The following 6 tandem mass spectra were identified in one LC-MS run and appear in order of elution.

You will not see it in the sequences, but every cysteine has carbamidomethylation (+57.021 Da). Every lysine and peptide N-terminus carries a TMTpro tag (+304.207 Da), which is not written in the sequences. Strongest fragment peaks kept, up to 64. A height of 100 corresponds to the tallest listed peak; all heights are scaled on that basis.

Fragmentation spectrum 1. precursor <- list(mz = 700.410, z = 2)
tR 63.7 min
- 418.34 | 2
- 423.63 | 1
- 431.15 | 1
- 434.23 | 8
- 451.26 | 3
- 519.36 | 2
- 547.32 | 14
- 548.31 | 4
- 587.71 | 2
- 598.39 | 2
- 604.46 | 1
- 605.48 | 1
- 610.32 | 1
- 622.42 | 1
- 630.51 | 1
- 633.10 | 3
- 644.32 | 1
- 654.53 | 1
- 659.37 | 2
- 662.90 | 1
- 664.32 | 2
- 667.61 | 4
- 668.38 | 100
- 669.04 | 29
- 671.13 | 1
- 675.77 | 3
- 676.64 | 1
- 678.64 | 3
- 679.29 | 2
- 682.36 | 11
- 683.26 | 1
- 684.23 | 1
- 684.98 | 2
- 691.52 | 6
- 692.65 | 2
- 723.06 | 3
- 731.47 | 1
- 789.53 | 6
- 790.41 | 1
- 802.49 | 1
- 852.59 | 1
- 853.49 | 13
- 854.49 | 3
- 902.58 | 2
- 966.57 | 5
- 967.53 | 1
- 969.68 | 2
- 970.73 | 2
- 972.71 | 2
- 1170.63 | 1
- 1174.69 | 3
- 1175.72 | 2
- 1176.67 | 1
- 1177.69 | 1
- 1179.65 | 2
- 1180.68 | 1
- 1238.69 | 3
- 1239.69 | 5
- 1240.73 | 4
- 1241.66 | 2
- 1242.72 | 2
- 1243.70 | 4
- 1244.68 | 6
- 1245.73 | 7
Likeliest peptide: ELPSAM[Oxidation]K
Estimated probability: 0.99
Interpreted peaks: 547.32 is b2 | 853.49 is y5 | 434.23 is b1 | 691.52 is precursor-H2O++ | 966.57 is y6 | 548.31 is b2 isotope | 451.26 is y1 | 854.49 is y5 isotope | 519.36 is a2 | 967.53 is y6 isotope

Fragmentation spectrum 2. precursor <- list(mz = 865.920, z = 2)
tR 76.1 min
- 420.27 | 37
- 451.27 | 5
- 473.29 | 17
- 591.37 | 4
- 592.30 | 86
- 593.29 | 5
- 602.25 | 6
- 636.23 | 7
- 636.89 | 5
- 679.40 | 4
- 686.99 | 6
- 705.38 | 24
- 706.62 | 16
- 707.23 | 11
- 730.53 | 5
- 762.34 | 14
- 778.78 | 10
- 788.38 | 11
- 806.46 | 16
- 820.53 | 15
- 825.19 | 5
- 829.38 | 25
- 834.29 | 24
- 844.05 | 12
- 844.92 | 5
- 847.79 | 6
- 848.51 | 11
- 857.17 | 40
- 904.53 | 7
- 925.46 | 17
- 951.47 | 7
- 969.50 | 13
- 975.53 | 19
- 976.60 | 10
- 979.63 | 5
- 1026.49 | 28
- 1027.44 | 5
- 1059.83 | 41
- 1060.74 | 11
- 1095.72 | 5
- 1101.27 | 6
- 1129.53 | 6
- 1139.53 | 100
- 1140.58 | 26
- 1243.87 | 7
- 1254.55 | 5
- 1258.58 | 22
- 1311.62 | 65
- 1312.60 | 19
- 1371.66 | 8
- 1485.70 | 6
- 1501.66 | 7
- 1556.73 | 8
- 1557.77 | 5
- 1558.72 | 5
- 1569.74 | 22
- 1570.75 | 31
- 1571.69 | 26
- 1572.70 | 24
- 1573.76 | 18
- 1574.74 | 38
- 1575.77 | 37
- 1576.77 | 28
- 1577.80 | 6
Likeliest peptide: DGDITYCELNAR
Estimated probability: 0.99
Interpreted peaks: 1139.53 is y9 | 592.30 is b3 | 1311.62 is y11 | 857.17 is precursor-H2O++ | 420.27 is b1 | 1026.49 is y8 | 1140.58 is y9 isotope | 705.38 is b4 | 1258.58 is b8 | 1312.60 is y11 isotope | 473.29 is y4 | 925.46 is y7 | 806.46 is b5 | 762.34 is y6 | 969.50 is b6 | 788.38 is b5-H2O | 1371.66 is b9 | 1556.73 is b11 | 951.47 is b6-H2O | 1129.53 is b7 | 1485.70 is b10 | 602.25 is y5 | 593.29 is b3 isotope | 1027.44 is y8 isotope | 1254.55 is y10 | 1557.77 is b11 isotope

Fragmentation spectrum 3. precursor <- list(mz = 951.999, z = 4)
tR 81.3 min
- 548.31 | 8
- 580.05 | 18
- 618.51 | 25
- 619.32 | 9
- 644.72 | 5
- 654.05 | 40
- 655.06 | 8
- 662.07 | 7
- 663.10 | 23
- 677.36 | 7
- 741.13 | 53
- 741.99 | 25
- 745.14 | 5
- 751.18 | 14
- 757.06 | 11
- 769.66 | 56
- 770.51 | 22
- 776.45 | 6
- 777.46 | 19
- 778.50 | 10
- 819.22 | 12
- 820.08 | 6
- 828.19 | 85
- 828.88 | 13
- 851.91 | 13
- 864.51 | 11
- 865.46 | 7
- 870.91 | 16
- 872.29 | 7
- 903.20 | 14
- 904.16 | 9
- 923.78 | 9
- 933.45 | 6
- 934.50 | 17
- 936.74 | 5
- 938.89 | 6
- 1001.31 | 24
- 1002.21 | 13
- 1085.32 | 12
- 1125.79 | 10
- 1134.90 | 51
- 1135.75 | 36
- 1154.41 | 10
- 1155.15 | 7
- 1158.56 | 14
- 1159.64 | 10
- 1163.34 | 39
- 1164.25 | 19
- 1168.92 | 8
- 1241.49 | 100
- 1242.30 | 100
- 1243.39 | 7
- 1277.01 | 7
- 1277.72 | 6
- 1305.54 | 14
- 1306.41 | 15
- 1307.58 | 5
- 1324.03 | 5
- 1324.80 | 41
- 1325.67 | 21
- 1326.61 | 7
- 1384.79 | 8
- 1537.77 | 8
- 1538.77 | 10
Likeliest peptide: ISNSASSSGTGAPM[Oxidation]KPAVGPPQPSDQDTLVQR
Estimated probability: 0.90
Interpreted peaks: 1241.49 is y20++ | 828.19 is y20+++ | 769.66 is y14++ | 741.13 is y13++ | 1134.90 is b18++ | 1163.34 is b19++ | 1001.31 is b15++ | 777.46 is b5 | 580.05 is y10++ | 934.50 is b7-NH3 | 1305.54 is y22++ | 903.20 is y17++ | 1158.56 is y10 | 1085.32 is b17++ | 819.22 is y15++ | 864.51 is b6 | 1159.64 is y10 isotope | 778.50 is b5 isotope | 1125.79 is b18-H2O++ | 1154.41 is b19-H2O++ | 865.46 is b6 isotope | 1277.01 is y21++ | 933.45 is b7-H2O

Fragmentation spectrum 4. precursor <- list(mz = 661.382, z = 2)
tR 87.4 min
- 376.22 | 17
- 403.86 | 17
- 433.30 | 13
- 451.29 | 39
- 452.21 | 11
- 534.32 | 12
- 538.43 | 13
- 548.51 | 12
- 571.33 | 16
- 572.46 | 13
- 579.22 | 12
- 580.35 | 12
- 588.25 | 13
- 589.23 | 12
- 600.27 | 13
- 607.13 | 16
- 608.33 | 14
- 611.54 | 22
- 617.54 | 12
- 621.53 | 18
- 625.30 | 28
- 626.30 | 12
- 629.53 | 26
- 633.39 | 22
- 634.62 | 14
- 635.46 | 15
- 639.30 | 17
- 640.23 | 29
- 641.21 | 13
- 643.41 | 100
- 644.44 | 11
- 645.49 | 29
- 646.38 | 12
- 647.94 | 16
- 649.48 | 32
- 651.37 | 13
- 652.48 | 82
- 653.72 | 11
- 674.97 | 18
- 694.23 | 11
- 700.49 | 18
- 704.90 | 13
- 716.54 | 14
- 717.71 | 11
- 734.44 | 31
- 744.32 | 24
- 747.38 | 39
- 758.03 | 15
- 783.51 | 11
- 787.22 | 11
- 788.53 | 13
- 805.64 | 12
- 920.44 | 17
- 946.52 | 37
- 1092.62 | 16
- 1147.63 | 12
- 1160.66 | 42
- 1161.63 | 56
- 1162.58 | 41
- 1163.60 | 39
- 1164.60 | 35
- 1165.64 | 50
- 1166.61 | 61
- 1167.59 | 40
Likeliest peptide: AGTSIWGGLR
Estimated probability: 0.90
Interpreted peaks: 652.48 is precursor-H2O++ | 946.52 is y9 | 734.44 is b5 | 621.53 is b4 | 376.22 is b1 | 920.44 is b6 | 571.33 is y5-NH3 | 433.30 is b2 | 588.25 is y5 | 788.53 is y7 | 534.32 is b3 | 1147.63 is b9

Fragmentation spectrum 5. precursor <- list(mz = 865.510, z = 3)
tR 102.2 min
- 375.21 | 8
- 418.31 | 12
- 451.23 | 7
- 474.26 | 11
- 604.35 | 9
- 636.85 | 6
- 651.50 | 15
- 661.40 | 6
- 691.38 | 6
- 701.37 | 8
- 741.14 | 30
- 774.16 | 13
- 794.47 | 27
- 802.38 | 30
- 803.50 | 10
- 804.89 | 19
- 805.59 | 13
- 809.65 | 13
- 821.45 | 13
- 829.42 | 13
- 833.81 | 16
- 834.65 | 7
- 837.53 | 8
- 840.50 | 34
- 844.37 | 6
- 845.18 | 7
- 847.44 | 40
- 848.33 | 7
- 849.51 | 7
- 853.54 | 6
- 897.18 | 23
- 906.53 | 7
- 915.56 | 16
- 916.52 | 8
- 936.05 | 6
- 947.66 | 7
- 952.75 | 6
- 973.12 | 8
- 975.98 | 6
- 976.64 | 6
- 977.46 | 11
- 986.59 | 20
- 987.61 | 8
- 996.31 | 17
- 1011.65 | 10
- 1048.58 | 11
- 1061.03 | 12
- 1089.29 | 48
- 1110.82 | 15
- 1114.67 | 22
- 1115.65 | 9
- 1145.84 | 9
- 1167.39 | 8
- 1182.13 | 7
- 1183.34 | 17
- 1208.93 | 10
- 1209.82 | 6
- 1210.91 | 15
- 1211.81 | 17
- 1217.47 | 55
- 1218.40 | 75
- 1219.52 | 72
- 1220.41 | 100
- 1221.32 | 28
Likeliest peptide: LGESTNAAKQAITQVVISR
Estimated probability: 0.99
Interpreted peaks: 1089.29 is y18++ | 840.50 is b11++ | 802.38 is y7 | 741.14 is b9++ | 897.18 is b12++ | 1114.67 is y10 | 986.59 is y9 | 804.89 is b10++ | 996.31 is y16++ | 915.56 is y8 | 1110.82 is b16++ | 1210.91 is b18++ | 774.16 is y11++ | 809.65 is y12++ | 1061.03 is b15++ or y17++ | 418.31 is b1 | 474.26 is y4 | 977.46 is b7 | 1048.58 is b8 | 803.50 is y7 isotope | 1011.65 is b14++ | 1115.65 is y10 isotope | 604.35 is b3 | 1167.39 is b17++ | 375.21 is y3 | 916.52 is y8 isotope | 987.61 is y9 isotope | 701.37 is y6 | 906.53 is b6 | 845.18 is y13++ | 947.66 is b13++ | 691.38 is b4 | 952.75 is y15++

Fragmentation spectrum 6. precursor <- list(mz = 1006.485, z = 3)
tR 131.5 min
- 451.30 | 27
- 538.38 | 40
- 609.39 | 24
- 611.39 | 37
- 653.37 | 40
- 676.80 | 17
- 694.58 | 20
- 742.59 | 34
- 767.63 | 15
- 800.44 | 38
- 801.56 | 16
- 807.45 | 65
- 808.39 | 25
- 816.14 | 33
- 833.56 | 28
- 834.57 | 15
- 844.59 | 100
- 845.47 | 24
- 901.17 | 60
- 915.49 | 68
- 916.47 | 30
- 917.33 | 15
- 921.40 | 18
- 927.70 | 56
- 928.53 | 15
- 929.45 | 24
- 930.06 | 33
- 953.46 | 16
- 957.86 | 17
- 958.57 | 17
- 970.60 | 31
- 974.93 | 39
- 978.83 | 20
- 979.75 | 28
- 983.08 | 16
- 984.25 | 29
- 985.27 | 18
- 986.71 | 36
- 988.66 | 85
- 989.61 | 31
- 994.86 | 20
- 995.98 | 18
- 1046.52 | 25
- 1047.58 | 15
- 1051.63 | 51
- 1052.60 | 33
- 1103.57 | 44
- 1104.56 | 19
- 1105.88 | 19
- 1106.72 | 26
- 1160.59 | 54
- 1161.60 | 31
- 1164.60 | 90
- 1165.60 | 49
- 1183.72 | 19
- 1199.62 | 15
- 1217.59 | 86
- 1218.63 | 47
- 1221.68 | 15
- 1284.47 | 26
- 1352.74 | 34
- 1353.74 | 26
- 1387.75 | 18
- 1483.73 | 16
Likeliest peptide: TGQTDPFLGMMM[Oxidation]GLGGGMDFDSK
Estimated probability: 0.95
Interpreted peaks: 844.59 is b13++ | 1164.60 is b8 | 1217.59 is y9 | 915.49 is y5 | 807.45 is b5 | 901.17 is b14++ | 927.70 is y15++ | 1160.59 is y8 | 1051.63 is b7 | 1165.60 is b8 isotope | 1218.63 is y9 isotope | 1103.57 is y7 | 538.38 is y2 | 653.37 is y3 | 800.44 is y4 | 986.71 is b17++ | 742.59 is b11++ | 1352.74 is b10 | 816.14 is b12++ | 1052.60 is b7 isotope | 1161.60 is y8 isotope | 916.47 is y5 isotope | 984.25 is y16++ | 833.56 is y13++ | 451.30 is y1 | 1353.74 is b10 isotope | 1284.47 is b22++ | 808.39 is b5 isotope | 1046.52 is y6 | 609.39 is y9++ | 929.45 is b15++ | 694.58 is y11++ | 1104.56 is y7 isotope | 1105.88 is y18++ | 1387.75 is y11 | 957.86 is b16++ | 801.56 is y4 isotope | 1483.73 is b11 | 1047.58 is y6 isotope | 1199.62 is y9-H2O | 1221.68 is b9

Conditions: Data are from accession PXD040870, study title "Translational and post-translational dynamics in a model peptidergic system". Sample from Rattus norvegicus. Recorded for this sample: strain: Sprague Dawley; material: supraoptic nucleus (neuronal cell bodies); group: treatments mixed within TMT plex: control and 48 h water deprivation; fraction: 12. Protease used: trypsin. Measured on Orbitrap Fusion Lumos (CID). Fragment tolerance: 0.5 m/z.